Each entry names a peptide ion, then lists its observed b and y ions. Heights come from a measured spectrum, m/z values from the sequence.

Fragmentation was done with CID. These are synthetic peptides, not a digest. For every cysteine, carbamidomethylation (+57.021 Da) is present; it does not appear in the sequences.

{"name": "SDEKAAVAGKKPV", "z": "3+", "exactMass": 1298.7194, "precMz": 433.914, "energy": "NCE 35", "productMz": [203.066, 215.139, 264.679, 300.197, 301.643, 332.109, 343.234, 349.732, 351.177, 385.250, 386.695, 420.769, 460.204, 471.329, 484.816, 528.350, 531.241, 543.301, 549.338, 591.828, 599.388, 602.278, 606.851, 698.456, 701.346, 772.384, 957.500], "intensity": [321, 285, 250, 999, 36, 107, 250, 321, 107, 250, 500, 285, 36, 178, 464, 928, 143, 285, 856, 107, 964, 964, 250, 214, 607, 71, 36], "ann": ["b2", "y2", "y5 2+", "y6 2+", "b6 2+", "b3", "y3", "y7 2+", "b7 2+", "y8 2+", "b8 2+", "y9 2+", "b4", "y4", "y10 2+", "y5", "b5", "b11 2+", "y11 2+", "b12 2+", "y6", "b6", "y12 2+", "y7", "b7", "b8", "b10"]}

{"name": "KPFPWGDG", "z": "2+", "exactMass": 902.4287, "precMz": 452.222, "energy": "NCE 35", "productMz": [191.066, 226.155, 235.642, 248.088, 328.681, 357.192, 373.223, 414.706, 434.167, 470.276, 531.220, 656.355, 678.288, 713.377, 775.341, 828.404], "intensity": [130, 709, 10, 100, 10, 40, 919, 999, 849, 110, 779, 390, 849, 240, 20, 90], "ann": ["y2", "b2", "b4 2+", "y3", "b5 2+", "b6 2+", "b3", "b7 2+", "y4", "b4", "y5", "b5", "y6", "b6", "y7", "b7"]}

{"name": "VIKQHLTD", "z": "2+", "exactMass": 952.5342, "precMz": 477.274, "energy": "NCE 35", "productMz": [213.160, 235.092, 348.177, 360.232, 371.198, 410.756, 427.740, 469.313, 485.235, 606.372, 613.294, 719.456, 741.389, 854.473], "intensity": [230, 270, 50, 130, 260, 300, 300, 260, 40, 160, 100, 370, 999, 30], "ann": ["b2", "y2", "y3", "b6 2+", "y6 2+", "b7 2+", "y7 2+", "b4", "y4", "b5", "y5", "b6", "y6", "y7"]}

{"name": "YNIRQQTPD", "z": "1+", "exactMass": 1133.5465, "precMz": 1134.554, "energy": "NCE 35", "productMz": [391.198, 460.204, 547.299, 588.262, 675.357, 744.363, 803.416, 857.448, 904.464, 971.490, 1001.516], "intensity": [40, 10, 929, 30, 330, 220, 529, 390, 999, 60, 500], "ann": ["b3", "y4", "b4", "y5", "b5", "y6", "b6", "y7", "b7", "y8", "b8"]}

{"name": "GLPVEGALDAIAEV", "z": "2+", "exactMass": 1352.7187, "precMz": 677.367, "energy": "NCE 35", "productMz": [247.129, 268.166, 318.166, 367.234, 431.250, 496.277, 502.287, 553.298, 617.314, 624.335, 730.398, 737.419, 801.435, 852.446, 858.457, 923.483, 987.499, 1036.567, 1107.604, 1183.620, 1236.647], "intensity": [80, 40, 260, 310, 140, 300, 130, 130, 559, 789, 629, 659, 70, 220, 300, 250, 699, 999, 440, 10, 320], "ann": ["y2", "b3", "y3", "b4", "y4", "b5", "y5", "b6", "y6", "b7", "y7", "b8", "y8", "b9", "y9", "b10", "y10", "b11", "b12", "y12", "b13"]}

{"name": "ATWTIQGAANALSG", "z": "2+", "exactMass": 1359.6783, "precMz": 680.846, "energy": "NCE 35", "productMz": [460.219, 461.235, 532.273, 573.303, 603.310, 660.331, 701.362, 758.383, 788.390, 829.420, 900.457, 901.474, 1002.521, 1014.500, 1085.537, 1198.621], "intensity": [111, 278, 500, 444, 333, 833, 278, 111, 999, 444, 444, 278, 111, 111, 222, 333], "ann": ["b4", "y5", "y6", "b5", "y7", "y8", "b6", "b7", "y9", "b8", "b9", "y10", "y11", "b10", "b11", "b12"]}

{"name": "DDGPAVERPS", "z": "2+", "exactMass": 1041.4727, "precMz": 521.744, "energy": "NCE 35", "productMz": [203.103, 231.061, 359.204, 378.206, 385.135, 406.717, 420.696, 456.173, 464.230, 469.222, 488.246, 555.241, 587.315, 658.352, 684.284, 755.405, 812.426, 840.385], "intensity": [143, 48, 262, 262, 48, 523, 71, 166, 24, 71, 999, 380, 380, 119, 309, 95, 95, 214], "ann": ["y2", "b2", "y3", "y7 2+", "b4", "y8 2+", "b8 2+", "b5", "y9 2+", "b9 2+", "y4", "b6", "y5", "y6", "b7", "y7", "y8", "b8"]}

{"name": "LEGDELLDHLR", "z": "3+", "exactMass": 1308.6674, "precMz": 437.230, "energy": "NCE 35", "productMz": [243.134, 383.732, 415.182, 425.262, 448.253, 534.278, 540.289, 598.799, 653.373], "intensity": [100, 20, 20, 20, 20, 999, 30, 150, 10], "ann": ["b2", "y6 2+", "b4", "y3", "y7 2+", "y9 2+", "y4", "y10 2+", "y5"]}

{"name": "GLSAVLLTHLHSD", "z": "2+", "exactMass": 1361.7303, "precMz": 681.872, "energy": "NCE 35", "productMz": [221.077, 258.145, 329.182, 355.167, 358.136, 411.709, 428.250, 468.251, 471.220, 503.308, 517.785, 541.334, 553.304, 571.838, 596.820, 608.279, 615.354, 653.362, 654.419, 709.326, 755.466, 822.410, 892.525, 935.495, 1005.609, 1034.563, 1105.600, 1142.668, 1192.632], "intensity": [20, 50, 90, 10, 200, 40, 230, 40, 160, 20, 80, 290, 130, 999, 410, 430, 559, 420, 420, 729, 100, 679, 190, 959, 589, 250, 40, 110, 50], "ann": ["y2", "b3", "b4", "y6 2+", "y3", "y7 2+", "b5", "y8 2+", "y4", "b10 2+", "y9 2+", "b6", "y10 2+", "b11 2+", "y11 2+", "y5", "b12 2+", "y12 2+", "b7", "y6", "b8", "y7", "b9", "y8", "b10", "y9", "y10", "b11", "y11"]}

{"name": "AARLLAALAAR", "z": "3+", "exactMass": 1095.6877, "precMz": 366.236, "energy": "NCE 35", "productMz": [143.081, 159.100, 175.119, 215.642, 246.156, 251.161, 263.179, 286.679, 299.183, 317.193, 334.216, 343.221, 390.758, 412.267, 426.277, 430.277, 461.795, 477.814, 501.314, 525.351, 572.352, 596.388, 667.425, 780.509], "intensity": [20, 20, 20, 260, 280, 250, 90, 140, 220, 999, 360, 80, 859, 60, 310, 440, 20, 30, 190, 100, 70, 220, 320, 10], "ann": ["b2", "y3 2+", "y1", "y4 2+", "y2", "y5 2+", "b5 2+", "y6 2+", "b3", "y3", "b7 2+", "y7 2+", "b8 2+", "b4", "b9 2+", "y4", "b10 2+", "y9 2+", "y5", "b5", "y6", "b6", "b7", "b8"]}

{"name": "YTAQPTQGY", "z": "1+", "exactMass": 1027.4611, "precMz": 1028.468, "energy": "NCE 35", "productMz": [367.161, 464.214, 468.209, 565.262, 662.314, 693.320, 764.357, 790.373, 847.394, 865.405], "intensity": [30, 30, 20, 999, 60, 70, 60, 260, 140, 10], "ann": ["y3", "b4", "y4", "y5", "b6", "y6", "y7", "b7", "b8", "y8"]}

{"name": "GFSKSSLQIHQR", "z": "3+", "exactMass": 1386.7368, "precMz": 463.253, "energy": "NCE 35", "productMz": [175.119, 205.097, 220.622, 277.164, 292.129, 303.178, 341.193, 354.190, 397.735, 418.219, 420.224, 440.236, 441.251, 484.767, 507.256, 543.291, 548.815, 553.320, 592.331, 594.288, 607.320, 665.865, 681.379, 707.372, 794.463, 835.431, 881.495, 948.515, 968.527], "intensity": [50, 110, 140, 80, 40, 220, 40, 40, 50, 40, 50, 559, 250, 470, 20, 100, 170, 350, 999, 300, 40, 30, 110, 100, 10, 130, 20, 40, 30], "ann": ["y1", "b2", "y3 2+", "y4 2+", "b3", "y2", "y5 2+", "b7 2+", "y6 2+", "b8 2+", "b4", "y3", "y7 2+", "y8 2+", "b5", "b10 2+", "y9 2+", "y4", "y10 2+", "b6", "b11 2+", "y11 2+", "y5", "b7", "y6", "b8", "y7", "b9", "y8"]}

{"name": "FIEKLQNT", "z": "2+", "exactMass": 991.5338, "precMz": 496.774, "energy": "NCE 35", "productMz": [234.108, 261.160, 362.167, 366.698, 380.224, 390.202, 423.240, 437.245, 475.251, 518.297, 603.346, 631.381, 732.389, 759.440, 845.473, 873.483], "intensity": [180, 390, 30, 20, 20, 70, 70, 350, 140, 30, 130, 50, 999, 260, 30, 80], "ann": ["y2", "b2", "y3", "y6 2+", "b6 2+", "b3", "y7 2+", "b7 2+", "y4", "b4", "y5", "b5", "y6", "b6", "y7", "b7"]}